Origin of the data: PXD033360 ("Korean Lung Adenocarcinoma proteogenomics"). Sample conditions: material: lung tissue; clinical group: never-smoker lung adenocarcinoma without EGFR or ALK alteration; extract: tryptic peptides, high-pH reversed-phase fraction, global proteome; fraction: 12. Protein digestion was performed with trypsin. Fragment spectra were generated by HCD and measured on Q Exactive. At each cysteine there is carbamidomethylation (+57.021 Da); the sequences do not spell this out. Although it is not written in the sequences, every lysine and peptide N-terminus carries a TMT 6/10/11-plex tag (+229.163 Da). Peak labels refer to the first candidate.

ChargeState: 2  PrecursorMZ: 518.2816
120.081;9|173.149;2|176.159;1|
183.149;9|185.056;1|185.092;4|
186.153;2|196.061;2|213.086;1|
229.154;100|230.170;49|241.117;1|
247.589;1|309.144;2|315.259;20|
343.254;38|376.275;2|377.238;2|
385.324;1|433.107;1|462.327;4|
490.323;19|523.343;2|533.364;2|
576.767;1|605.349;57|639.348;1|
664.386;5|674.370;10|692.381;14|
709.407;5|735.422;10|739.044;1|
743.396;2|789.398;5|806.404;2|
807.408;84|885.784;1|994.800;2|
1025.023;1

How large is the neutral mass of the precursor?
M = (m/z − 1.00728) × 2 = 1034.549 Da.

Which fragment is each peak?
120.08 [F immonium] | 185.09 [int DP-28] | 213.09 [int DP] | 229.15 [y2] | 230.17 [whole tag] | 315.26 [a1] | 343.25 [b1] | 462.33 [a2] | 490.32 [b2] | 605.35 [b3] | 664.39 [a4] | 674.37 [b4-18] | 692.38 [b4] | 789.40 [b5-18] | 807.41 [b5]

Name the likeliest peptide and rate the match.
LFDSDPI - probable